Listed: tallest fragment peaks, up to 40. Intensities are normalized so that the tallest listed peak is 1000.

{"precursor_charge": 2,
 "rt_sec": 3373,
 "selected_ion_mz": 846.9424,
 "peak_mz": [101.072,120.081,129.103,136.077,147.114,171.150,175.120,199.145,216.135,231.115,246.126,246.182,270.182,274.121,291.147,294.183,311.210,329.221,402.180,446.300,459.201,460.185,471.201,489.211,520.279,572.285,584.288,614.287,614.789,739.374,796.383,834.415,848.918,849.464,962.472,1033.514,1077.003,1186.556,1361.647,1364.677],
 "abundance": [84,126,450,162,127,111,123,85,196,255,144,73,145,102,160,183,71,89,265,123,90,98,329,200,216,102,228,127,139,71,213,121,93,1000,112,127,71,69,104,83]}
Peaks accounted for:
y1 +K	147.114
y2 +F	294.183
y4 +PE	520.279
y11	1364.677
y12²⁺ +I	739.374
b2 +SK	216.135
b3 +I	329.221
y1-H2O	129.103
b3-H2O	311.210
imm. F	120.081
Match: SKIETDEKELPEFK
Estimated confidence: 90%
Share of listed intensity explained: 24%
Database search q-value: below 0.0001
Protein: Mitofusin (FZO1, Q59P94)
Taxon: Candida albicans
Precursor neutral mass: 1691.870 Da
Residues whose order the peaks leave open: S1-K2, E4-L10, P11-E12

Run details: Species sampled: Candida albicans. Sample conditions: material: isolated mitochondria; extract: FASP trypsin digest. Peptides were produced with trypsin as the protease. Mass spectrometer LTQ Orbitrap Elite, fragmentation HCD.